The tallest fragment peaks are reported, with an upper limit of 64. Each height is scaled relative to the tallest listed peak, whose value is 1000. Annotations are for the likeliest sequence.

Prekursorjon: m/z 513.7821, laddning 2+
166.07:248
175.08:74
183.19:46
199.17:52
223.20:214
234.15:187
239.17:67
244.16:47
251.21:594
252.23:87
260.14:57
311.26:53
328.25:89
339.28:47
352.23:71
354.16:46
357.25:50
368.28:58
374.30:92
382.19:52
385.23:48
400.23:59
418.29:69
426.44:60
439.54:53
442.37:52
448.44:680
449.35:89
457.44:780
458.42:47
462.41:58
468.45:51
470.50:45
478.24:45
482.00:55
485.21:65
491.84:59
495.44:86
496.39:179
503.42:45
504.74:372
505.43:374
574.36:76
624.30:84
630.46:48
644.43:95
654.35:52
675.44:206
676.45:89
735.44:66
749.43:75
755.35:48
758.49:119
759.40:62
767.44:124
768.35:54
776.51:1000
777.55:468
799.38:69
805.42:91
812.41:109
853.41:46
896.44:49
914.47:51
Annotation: 223.20 -> a_2; 234.15 -> b_2-NH3; 251.21 -> b_2; 260.14 -> y_2; 352.23 -> b_3; 357.25 -> y_3-NH3; 374.30 -> y_3; 448.44 -> y_8-H2O++; 457.44 -> y_8++; 496.39 -> a_5; 503.42 -> y_4; 504.74 -> prec-H2O++; 574.36 -> y_5; 675.44 -> y_6; 676.45 -> y_6 isotope; 749.43 -> b_7-H2O; 758.49 -> y_7-H2O; 767.44 -> b_7; 768.35 -> b_7 isotope; 776.51 -> y_7; 777.55 -> y_7 isotope
Leading candidate: IHTTAENLK
Probability correct: 99%
Intensity explained: 64% | Bonds covered: 7 of 8 | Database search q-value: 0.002 | Neutral mass: 1025.550 Da | Order not fixed by the main ion series: L8-K9

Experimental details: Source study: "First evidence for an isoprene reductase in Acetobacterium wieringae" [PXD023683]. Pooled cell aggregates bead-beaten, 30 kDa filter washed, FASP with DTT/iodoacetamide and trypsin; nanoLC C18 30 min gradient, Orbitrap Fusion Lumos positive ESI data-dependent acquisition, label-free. Sample details: organism: enrichment culture (Acetobacterium wieringae and Comamonas sp.); material: cells; medium: H2/bicarbonate minimal medium; treatment: no isoprene; time: 10 days. Proteolysis was carried out with trypsin. These are HCD spectra acquired on Orbitrap Fusion Lumos. MS2 resolution: low (0.5 m/z tolerance).